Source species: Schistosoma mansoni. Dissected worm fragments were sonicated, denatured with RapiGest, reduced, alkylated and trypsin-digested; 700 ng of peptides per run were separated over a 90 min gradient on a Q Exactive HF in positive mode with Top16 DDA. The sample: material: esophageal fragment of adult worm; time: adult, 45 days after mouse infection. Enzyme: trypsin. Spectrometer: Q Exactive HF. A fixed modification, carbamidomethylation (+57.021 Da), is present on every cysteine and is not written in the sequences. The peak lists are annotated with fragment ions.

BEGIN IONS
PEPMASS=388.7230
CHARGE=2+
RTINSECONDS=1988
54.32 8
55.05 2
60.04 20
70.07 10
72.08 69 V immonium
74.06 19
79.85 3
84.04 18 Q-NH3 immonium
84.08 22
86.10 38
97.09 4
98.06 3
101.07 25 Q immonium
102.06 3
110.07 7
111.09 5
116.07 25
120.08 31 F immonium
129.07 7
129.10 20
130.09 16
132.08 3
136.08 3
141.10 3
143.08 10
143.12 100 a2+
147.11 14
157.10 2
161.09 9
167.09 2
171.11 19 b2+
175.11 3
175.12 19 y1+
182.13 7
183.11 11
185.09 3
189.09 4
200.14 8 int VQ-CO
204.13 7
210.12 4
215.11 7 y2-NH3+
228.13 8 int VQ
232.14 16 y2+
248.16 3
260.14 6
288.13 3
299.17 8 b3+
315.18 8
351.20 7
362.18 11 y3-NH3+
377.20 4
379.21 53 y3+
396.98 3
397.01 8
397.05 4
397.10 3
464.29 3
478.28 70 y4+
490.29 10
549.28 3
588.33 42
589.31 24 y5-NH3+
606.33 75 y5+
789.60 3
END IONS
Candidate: AVQVFGR (very strong, 99%)
Mods: none | Error: -3.4 ppm | Share of listed intensity explained: 58% | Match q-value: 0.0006 | Order not shown by the fragments: A1-V2